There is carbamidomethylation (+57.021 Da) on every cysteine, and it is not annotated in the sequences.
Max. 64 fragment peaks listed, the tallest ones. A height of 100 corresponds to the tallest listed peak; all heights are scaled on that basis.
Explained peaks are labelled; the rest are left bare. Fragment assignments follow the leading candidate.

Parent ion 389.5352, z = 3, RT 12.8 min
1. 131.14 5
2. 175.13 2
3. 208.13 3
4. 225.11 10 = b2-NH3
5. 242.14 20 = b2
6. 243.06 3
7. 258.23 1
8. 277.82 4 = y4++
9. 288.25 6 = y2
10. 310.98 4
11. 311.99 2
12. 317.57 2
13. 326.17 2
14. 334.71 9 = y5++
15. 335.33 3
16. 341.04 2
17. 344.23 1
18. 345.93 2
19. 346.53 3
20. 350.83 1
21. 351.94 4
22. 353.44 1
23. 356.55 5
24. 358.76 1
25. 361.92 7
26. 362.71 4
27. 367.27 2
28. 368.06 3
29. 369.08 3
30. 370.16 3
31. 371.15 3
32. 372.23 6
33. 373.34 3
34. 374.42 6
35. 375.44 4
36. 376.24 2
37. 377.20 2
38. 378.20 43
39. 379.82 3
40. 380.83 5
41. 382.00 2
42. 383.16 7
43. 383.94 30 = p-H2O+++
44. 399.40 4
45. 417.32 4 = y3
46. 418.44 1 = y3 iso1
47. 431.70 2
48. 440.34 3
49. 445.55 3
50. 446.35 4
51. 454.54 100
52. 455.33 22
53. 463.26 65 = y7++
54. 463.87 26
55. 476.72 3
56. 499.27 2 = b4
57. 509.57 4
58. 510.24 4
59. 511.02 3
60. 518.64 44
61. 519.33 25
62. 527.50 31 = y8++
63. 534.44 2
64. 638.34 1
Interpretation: LQQENHELR
Estimated probability: 99%
PTMs: none
Precursor mass error: -0.2 ppm
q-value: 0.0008
Precursor neutral mass: 1165.584 Da

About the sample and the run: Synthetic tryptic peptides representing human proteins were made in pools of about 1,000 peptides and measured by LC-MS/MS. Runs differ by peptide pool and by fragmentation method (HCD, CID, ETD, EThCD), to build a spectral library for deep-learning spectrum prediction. Conditions of this sample: run type: standard; material: synthetic tryptic peptide pool. Instrument = Orbitrap Fusion ETD; fragmentation = CID. Expect fragment mass errors of up to 0.5 m/z. Material: synthetic peptides.